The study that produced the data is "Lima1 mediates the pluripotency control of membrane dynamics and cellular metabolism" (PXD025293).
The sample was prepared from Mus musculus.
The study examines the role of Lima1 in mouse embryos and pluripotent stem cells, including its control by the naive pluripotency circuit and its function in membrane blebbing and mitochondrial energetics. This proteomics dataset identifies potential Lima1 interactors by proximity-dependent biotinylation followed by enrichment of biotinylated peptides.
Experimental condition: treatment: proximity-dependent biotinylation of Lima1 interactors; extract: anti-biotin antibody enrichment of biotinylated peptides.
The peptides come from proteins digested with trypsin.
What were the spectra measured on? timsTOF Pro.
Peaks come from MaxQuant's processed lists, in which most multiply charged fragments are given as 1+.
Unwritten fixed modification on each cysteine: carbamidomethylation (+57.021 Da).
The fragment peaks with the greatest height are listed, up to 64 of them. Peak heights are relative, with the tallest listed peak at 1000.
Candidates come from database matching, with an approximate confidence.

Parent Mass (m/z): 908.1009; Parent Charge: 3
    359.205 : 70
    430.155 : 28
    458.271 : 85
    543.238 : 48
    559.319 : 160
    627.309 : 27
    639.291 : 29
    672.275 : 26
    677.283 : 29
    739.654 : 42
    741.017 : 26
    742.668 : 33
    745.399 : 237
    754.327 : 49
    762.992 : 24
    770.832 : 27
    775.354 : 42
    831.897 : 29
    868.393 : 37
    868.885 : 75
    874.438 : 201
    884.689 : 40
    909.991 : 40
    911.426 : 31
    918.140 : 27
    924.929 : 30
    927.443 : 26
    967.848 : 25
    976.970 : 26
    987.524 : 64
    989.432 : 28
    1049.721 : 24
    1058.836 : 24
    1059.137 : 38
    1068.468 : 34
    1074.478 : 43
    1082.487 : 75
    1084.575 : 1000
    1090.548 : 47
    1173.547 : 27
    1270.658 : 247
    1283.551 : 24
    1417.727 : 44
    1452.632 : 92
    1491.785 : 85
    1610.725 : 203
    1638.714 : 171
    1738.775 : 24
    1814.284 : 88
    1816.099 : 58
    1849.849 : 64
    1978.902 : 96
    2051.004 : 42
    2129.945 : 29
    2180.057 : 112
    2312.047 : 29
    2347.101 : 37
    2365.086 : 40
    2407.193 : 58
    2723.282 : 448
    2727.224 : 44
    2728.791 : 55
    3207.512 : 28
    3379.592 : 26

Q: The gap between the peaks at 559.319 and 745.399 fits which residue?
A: The two peaks differ by 186.080; this matches tryptophan (W), residue mass 186.079.

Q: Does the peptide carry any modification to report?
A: No modification to report.

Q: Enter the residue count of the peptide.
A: 22 residues.

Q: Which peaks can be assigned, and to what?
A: y3 +PSR 359.205 | y4 +V 458.271 | y5 +T 559.319 | y6 +W 745.399 | y7 +E 874.438 | y8 +L 987.524 | y9 +P 1084.575 | y10 +W 1270.658 | y11 +F 1417.727 | y16 2051.004 | y17 +E 2180.057 | y17^2+ 1090.548 | y19 +NI 2407.193 | b4 430.155 | b5 +I 543.238 | b6 +E 672.275 | b12 1452.632 | b13 +W 1638.714 | b14^2+ +P 868.393 | b15^2+ +L 924.929 | b17^2+ +EW 1082.487 | y10-NH3^2+ 627.309 | b7-NH3 754.327 | b19-NH3 2347.101 | b19-H2O^2+ 1173.547 | a13 1610.725

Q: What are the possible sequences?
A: GEENIEVYHSFFWPLEWTVPSR, probability 0.99

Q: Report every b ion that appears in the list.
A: b4, b5, b6, b12, b13, b14, b15 and b17.